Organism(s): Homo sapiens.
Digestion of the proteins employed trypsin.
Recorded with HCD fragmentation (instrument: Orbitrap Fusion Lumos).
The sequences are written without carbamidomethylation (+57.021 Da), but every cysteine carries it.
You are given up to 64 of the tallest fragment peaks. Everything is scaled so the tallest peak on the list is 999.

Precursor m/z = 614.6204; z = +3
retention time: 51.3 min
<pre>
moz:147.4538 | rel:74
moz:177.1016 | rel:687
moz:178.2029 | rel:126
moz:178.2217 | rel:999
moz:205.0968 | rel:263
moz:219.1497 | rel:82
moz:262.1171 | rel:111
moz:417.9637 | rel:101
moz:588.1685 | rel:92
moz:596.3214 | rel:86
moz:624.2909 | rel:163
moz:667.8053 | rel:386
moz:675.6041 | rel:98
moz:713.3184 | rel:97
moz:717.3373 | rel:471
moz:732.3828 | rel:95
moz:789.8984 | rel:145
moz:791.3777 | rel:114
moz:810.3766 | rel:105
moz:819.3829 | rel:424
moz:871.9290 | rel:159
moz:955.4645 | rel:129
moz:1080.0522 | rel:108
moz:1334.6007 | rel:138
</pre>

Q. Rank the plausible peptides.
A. GFGFVSYEK[GG]HEDANK
Conf.: probable, 90%
Other possibilities: GFGFVSYEKHEDANK[GG] [outside chance, 5%]

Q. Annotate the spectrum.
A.
177.1016  a2
205.0968  b2
262.1171  b3
624.2909  y9^2+
667.8053  y10^2+
713.3184  y6
717.3373  y11^2+
810.3766  y13-H2O^2+
819.3829  y13^2+
955.4645  y7
1334.6007  y10

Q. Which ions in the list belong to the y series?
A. y6, y7, y9, y10, y11 and y13.

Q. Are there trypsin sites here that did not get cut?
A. No.

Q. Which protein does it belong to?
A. Polyadenylate-binding protein 4 (PABPC4, Q13310), residues 232 to 246.